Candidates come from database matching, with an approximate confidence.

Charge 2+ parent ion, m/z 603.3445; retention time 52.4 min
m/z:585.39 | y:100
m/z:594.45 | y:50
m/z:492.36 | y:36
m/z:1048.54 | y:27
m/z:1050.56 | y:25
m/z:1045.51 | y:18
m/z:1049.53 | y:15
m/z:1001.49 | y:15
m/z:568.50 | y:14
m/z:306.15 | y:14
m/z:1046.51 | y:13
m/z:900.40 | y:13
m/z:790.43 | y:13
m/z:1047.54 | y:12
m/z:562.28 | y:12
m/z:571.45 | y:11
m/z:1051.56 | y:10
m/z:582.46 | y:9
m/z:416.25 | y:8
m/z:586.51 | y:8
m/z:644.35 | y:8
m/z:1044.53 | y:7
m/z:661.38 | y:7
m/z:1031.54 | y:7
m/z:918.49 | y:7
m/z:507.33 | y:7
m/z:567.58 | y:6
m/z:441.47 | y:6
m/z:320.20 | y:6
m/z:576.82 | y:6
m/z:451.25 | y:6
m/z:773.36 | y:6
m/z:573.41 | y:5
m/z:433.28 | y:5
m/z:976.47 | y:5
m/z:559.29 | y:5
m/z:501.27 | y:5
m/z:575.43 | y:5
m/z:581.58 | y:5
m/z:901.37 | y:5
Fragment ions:
* 416.25 = y3 +QLR
* 433.28 = b1 +(tmtpro)-Q
* 562.28 = b2 +E
* 661.38 = b3 +V
* 790.43 = b4 +E
* 918.49 = b5 +Q
* 1031.54 = b6 +L
* 900.40 = b5-H2O
* 594.45 = precursor-H2O^2+
Best hit: (tmtpro)-QEVEQLR 98%
Modified residues: a TMTpro tag on the N-terminus
Chemical formula: C45[13C]7H89N13[15N]2O17
Theoretical neutral mass: 1204.6736 Da
Precursor error: +0.7 ppm
Bond coverage: 6 of 6
Observed mass: 1204.674 Da
Order not fixed by the main ion series: none

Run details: The sample derives from Homo sapiens. Experimental condition: strain: HEK293; material: streptavidin pulldown of cell lysate; extract: biotinylated proteins (BASU proximity labelling, streptavidin enrichment); mixed conditions: ZIKV sfRNA-BoxB or control RNA motif, Zika virus or mock infection. The sample was digested using trypsin. The instrument was Q Exactive HF, and the fragmentation method was CID. The fragment scans are low resolution (about ±0.5 m/z).